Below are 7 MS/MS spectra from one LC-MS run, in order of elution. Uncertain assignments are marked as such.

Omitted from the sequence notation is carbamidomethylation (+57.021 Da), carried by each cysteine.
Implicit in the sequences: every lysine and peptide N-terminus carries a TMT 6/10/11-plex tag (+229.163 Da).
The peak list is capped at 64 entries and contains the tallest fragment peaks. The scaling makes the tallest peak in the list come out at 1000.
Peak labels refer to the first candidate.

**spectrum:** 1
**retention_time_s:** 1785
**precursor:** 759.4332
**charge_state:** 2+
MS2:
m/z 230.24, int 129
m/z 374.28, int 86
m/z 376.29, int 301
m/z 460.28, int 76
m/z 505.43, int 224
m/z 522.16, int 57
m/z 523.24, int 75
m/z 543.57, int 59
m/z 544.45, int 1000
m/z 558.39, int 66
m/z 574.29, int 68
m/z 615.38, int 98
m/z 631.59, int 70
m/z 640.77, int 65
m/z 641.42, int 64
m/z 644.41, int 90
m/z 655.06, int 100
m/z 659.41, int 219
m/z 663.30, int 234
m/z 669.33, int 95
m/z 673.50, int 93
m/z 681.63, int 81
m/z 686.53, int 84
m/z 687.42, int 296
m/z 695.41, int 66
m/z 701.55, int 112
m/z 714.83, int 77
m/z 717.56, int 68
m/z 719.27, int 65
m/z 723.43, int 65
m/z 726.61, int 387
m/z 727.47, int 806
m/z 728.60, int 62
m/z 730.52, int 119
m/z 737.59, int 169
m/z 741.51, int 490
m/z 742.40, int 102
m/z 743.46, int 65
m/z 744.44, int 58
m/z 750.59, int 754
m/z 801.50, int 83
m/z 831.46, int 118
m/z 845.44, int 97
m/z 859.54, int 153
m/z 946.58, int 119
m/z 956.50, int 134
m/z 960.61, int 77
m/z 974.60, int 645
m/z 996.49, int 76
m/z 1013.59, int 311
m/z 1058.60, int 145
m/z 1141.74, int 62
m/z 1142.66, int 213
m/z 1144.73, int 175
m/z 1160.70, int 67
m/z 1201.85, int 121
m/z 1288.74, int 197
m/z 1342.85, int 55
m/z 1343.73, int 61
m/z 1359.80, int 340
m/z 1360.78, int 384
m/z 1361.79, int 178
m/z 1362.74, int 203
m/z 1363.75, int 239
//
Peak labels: y1 +K 376.29; y3 +PA 544.45; y4 +E 673.50; y6 +VS 859.54; y7 +T 960.61; y9 +PS 1144.73; y10 +G 1201.85; b2 +SG 374.28; b4 +PS 558.39; b5 +T 659.41; b7 +VS 845.44; b8 +E 974.60; b10 +PA 1142.66; b5-H2O 641.42; b8-H2O 956.50; a6 730.52; a8 946.58; precursor-H2O²⁺ 750.59
Match: SGPSTVSEPAK, very high, 99%

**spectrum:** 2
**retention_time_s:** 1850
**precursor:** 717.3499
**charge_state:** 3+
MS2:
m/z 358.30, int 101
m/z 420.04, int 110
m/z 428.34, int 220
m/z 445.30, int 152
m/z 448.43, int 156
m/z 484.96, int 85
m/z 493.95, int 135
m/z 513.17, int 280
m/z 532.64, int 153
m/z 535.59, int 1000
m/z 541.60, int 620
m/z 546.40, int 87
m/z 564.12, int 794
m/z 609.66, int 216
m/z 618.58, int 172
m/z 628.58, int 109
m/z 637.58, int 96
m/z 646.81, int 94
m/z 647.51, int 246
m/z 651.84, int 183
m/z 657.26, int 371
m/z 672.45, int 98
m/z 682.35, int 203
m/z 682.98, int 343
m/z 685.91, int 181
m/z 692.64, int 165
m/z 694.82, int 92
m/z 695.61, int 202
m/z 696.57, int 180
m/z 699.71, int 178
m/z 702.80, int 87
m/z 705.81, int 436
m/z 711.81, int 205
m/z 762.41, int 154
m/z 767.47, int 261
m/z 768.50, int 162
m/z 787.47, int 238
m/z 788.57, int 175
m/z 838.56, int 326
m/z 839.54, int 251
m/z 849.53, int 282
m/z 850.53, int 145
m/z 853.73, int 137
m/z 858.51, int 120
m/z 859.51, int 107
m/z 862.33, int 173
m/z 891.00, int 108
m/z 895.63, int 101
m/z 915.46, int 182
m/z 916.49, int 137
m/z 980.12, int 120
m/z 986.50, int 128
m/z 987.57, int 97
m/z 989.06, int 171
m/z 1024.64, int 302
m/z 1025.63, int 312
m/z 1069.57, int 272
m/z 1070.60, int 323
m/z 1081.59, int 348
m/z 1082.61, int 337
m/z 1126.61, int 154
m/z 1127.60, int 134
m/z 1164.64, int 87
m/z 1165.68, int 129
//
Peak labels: y5 546.40; y7 +SE 762.41; y8 +S 849.53; y9 +H 986.50; y9²⁺ 493.95; y16²⁺ 853.73; b1 +Q 358.30; b2 +S 445.30; b9 1164.64; b11²⁺ +HS 694.82; b4-NH3 672.45; y8+i 850.53; y9+i 987.57
Match: QSPFATSSEHSSENGSLR, high, 90%

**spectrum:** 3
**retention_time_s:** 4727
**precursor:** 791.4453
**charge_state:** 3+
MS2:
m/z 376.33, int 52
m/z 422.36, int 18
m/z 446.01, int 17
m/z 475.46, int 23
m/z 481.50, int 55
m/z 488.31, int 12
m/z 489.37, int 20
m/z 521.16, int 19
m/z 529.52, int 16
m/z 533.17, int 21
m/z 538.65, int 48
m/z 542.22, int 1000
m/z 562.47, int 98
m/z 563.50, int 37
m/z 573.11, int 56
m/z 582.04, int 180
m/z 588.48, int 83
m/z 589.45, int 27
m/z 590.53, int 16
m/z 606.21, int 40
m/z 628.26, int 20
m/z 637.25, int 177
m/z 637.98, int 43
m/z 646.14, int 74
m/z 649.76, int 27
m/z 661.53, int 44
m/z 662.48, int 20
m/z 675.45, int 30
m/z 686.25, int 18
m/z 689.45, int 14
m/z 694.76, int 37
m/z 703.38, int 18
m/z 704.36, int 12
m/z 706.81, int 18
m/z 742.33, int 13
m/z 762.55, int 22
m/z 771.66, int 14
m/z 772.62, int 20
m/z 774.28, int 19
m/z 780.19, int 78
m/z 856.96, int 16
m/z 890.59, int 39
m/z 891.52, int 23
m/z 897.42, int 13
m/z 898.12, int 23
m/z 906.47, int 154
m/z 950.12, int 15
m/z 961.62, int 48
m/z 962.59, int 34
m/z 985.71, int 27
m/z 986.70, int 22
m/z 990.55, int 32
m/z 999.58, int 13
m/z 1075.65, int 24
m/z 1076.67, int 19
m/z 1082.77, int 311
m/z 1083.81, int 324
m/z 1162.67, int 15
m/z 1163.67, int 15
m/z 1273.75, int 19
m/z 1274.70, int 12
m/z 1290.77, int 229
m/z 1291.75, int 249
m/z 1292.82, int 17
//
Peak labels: y1 +K 376.33; y2 +V 475.46; y3 +S 562.47; y4 +V 661.53; y7 +PVQ 985.71; y8 +P 1082.77; y8²⁺ 542.22; y9²⁺ +Q 606.21; y10²⁺ +S 649.76; b3 +TSA 489.37; b4 +V 588.48; b5 +S 675.45; b6 +S 762.55; b7 +Q 890.59; b8 +A 961.62; b9 +N 1075.65; b10 +S 1162.67; b10²⁺ 582.04; b11 +Q 1290.77; b11²⁺ 646.14; b16²⁺ 906.47; b11-H2O²⁺ 637.25; y3+i 563.50; b4+i 589.45; y4+i 662.48; b7+i 891.52; b8+i 962.59; b9+i 1076.67
Match: TSAVSSQANSQPPVQVSVK, very high, 99%

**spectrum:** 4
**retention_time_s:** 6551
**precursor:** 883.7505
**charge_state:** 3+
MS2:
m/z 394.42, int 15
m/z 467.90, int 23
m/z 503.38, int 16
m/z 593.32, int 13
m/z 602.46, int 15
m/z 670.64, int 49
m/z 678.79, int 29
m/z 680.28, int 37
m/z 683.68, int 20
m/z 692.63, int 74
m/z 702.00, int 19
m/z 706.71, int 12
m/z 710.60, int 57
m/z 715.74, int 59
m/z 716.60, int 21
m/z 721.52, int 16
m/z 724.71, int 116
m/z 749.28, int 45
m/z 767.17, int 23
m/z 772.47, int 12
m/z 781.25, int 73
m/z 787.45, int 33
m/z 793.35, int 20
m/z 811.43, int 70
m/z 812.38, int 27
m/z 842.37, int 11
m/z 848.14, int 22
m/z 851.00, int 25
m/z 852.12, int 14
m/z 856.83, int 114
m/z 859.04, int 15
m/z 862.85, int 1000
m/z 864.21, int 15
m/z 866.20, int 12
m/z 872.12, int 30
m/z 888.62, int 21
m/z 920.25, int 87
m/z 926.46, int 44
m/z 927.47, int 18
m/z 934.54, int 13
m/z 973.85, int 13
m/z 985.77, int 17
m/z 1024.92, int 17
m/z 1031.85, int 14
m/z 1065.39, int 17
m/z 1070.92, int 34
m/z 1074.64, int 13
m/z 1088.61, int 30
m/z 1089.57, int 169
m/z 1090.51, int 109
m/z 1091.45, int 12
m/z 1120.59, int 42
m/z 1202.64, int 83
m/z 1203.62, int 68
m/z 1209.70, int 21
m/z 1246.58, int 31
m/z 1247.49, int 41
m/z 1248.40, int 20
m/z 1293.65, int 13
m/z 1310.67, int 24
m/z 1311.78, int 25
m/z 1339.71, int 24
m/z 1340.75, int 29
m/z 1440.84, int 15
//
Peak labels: y6 680.28; y7 +M 811.43; y8 +D 926.46; y9 +Y 1089.57; y10 +I 1202.64; y11 +H 1339.71; y11²⁺ 670.64; b7 787.45; b11 1209.70; b12 +T 1310.67; b13²⁺ +H 724.71; b15²⁺ +IY 862.85; b16²⁺ +D 920.25; y7+i 812.38; y8+i 927.47; y9+i 1090.51; y10+i 1203.62; b12+i 1311.78
Match: TATVGGAM(+15.99)MGSTHIYDMSTVMSR, moderate, 80%; TATVGGAMM(+15.99)GSTHIYDMSTVMSR, very low, 20%
The doubt is over which residue is modified.

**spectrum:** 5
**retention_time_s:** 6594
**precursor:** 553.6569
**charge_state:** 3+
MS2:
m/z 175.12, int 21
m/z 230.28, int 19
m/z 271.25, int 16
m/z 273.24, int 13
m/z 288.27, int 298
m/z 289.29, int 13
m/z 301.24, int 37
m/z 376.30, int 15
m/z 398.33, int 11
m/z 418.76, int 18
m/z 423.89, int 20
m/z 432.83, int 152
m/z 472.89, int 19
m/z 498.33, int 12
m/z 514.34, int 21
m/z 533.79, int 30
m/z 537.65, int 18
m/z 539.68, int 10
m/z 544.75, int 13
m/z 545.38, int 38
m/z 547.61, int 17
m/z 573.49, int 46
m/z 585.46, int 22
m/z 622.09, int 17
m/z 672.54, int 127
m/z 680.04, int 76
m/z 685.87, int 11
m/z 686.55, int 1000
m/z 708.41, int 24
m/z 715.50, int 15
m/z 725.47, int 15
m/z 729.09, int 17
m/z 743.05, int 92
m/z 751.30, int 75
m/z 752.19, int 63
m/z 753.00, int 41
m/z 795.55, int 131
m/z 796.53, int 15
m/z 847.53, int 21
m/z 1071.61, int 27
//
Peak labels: y1 +R 175.12; y2 +L 288.27; y4 +PE 514.34; y5 +A 585.46; y7 +PL 795.55; y11²⁺ 680.04; b1 +A 301.24; b3 +PF 545.38; b4 +Y 708.41; b5²⁺ +R 432.83; b8²⁺ +PLA 573.49; b10²⁺ +PE 686.55; b11²⁺ +L 743.05; b5-NH3 847.53; y7+i 796.53
Match: APFYRPLAPELR, very high, 99%

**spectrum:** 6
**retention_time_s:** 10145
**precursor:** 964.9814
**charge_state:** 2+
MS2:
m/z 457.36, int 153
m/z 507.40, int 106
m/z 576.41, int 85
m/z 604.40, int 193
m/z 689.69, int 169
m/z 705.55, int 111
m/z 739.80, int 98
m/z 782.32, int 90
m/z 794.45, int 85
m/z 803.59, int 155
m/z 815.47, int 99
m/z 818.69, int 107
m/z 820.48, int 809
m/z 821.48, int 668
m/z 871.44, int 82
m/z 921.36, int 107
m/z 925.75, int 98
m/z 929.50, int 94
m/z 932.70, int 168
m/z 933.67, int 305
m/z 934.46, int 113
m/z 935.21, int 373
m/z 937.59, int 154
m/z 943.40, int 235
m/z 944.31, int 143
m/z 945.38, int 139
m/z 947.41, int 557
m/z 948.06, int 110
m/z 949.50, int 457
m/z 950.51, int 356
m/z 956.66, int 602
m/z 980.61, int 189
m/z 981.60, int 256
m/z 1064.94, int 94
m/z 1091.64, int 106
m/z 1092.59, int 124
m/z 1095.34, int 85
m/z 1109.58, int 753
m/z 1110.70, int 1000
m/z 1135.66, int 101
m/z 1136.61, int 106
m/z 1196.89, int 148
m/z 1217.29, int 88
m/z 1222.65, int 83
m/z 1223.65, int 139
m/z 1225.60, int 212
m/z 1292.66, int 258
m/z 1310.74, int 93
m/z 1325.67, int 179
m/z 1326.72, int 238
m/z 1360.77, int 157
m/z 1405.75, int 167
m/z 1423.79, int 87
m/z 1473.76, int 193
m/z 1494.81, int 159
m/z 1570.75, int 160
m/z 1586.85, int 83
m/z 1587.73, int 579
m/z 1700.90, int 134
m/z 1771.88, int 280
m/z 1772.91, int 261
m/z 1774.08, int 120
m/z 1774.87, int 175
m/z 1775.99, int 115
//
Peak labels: y5 507.40; y8 +SSI 794.45; y9 +W 980.61; y10 +E 1109.58; y12 +TD 1325.67; y14 +NF 1586.85; b2 +LN 457.36; b3 +F 604.40; b4 +T 705.55; b5 +D 820.48; b6 +E 949.50; b7 +W 1135.66; b8 +S 1222.65; b5-NH3 803.59; b9-NH3 1292.66; b10-NH3 1405.75; a3 576.41; b6+i 950.51
Match: LNFTDEWSSIASSSR, very high, 99%

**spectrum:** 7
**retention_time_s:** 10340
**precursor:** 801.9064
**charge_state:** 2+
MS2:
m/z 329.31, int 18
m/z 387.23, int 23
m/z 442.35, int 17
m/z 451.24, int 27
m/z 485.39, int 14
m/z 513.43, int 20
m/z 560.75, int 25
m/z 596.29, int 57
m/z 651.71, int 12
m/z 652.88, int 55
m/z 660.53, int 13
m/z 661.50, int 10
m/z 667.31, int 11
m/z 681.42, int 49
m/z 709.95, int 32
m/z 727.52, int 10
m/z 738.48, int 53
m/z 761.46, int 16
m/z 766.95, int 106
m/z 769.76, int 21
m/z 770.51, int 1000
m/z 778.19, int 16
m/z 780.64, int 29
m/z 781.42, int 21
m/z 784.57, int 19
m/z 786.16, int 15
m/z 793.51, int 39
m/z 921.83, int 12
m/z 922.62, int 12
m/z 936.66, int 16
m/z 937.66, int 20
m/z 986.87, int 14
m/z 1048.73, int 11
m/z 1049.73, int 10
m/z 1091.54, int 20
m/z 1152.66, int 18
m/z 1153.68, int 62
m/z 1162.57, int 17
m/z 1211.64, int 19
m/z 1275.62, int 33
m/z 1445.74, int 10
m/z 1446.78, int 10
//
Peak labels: y3 +M(+15.99)ER 451.24; b8 1152.66
Match: VLAFFETDM(+15.99)ER, high, 90%

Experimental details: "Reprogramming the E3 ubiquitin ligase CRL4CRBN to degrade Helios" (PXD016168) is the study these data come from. Biological source: Homo sapiens. The study develops small-molecule molecular glues that reprogram the CRL4-CRBN E3 ligase to degrade the Treg transcription factor Helios. Global proteomics in Jurkat cells treated with DMSO (triplicate) or 1 µM of compound ALV1 or ALV2 for 4 hours assesses degradation selectivity, with all conditions multiplexed in one TMT 11-plex pool analysed as 24 fractions. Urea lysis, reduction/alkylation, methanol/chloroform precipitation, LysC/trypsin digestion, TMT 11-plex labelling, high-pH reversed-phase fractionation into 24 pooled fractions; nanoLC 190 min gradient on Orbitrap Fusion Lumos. The proteins underwent trypsin digestion. Measured on Orbitrap Fusion Lumos (CID). Expect fragment mass errors of up to 0.5 m/z.